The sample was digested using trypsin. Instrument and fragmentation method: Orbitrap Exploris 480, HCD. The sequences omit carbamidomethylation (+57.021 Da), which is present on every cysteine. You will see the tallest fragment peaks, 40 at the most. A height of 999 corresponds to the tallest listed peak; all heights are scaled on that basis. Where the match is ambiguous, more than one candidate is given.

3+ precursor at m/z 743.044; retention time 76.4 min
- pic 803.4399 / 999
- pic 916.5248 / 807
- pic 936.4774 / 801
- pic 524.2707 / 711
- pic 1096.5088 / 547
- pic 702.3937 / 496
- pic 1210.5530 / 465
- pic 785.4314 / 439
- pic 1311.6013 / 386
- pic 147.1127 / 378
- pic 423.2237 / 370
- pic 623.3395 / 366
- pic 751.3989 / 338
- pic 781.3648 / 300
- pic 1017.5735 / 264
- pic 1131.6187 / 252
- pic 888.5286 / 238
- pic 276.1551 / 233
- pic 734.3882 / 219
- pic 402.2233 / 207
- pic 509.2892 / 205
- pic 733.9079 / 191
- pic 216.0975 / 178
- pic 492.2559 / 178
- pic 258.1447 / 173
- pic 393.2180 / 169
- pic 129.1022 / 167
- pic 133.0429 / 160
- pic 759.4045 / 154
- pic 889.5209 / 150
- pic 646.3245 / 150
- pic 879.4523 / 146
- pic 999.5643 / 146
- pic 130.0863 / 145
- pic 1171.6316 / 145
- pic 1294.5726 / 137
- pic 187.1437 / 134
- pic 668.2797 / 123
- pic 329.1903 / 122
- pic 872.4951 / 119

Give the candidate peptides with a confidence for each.
ATRYPLTITNCGQQVTFEK
Confidence in the match: 99%
Close rivals: none found

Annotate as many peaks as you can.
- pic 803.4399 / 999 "b7"
- pic 916.5248 / 807 "b8"
- pic 936.4774 / 801 "y8"
- pic 524.2707 / 711 "y4"
- pic 1096.5088 / 547 "y9"
- pic 702.3937 / 496 "b6"
- pic 1210.5530 / 465 "y10"
- pic 785.4314 / 439 "b7-H2O"
- pic 1311.6013 / 386 "y11"
- pic 147.1127 / 378 "y1"
- pic 423.2237 / 370 "y3"
- pic 623.3395 / 366 "y5"
- pic 751.3989 / 338 "y6"
- pic 781.3648 / 300 "unknown"
- pic 1017.5735 / 264 "b9"
- pic 1131.6187 / 252 "b10"
- pic 888.5286 / 238 "a8"
- pic 276.1551 / 233 "y2"
- pic 734.3882 / 219 "unknown"
- pic 402.2233 / 207 "b7++"
- pic 509.2892 / 205 "b9++"
- pic 733.9079 / 191 "unknown"
- pic 216.0975 / 178 "int TN"
- pic 492.2559 / 178 "b4"
- pic 258.1447 / 173 "y2-H2O"
- pic 393.2180 / 169 "b7-H2O++"
- pic 129.1022 / 167 "y1-H2O"
- pic 133.0429 / 160 "imm C(cam)"
- pic 759.4045 / 154 "unknown"
- pic 889.5209 / 150 "unknown"
- pic 646.3245 / 150 "b11++"
- pic 879.4523 / 146 "y7"
- pic 999.5643 / 146 "b9-H2O"
- pic 130.0863 / 145 "y1-NH3"
- pic 1171.6316 / 145 "unknown"
- pic 1294.5726 / 137 "y11-NH3"
- pic 187.1437 / 134 "unknown"
- pic 668.2797 / 123 "unknown"
- pic 329.1903 / 122 "b3"
- pic 872.4951 / 119 "unknown"

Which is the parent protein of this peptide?
Cationic solute-binding component of ABC transporter (RL3052, Q1MET5, Rhizobium johnstonii), residues 24 to 42 (other genes whose proteins hold it: 2).

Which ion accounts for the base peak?
That peak, m/z 803.4399, is b7: the first 7 residues (ATRYPLT), charge 1+.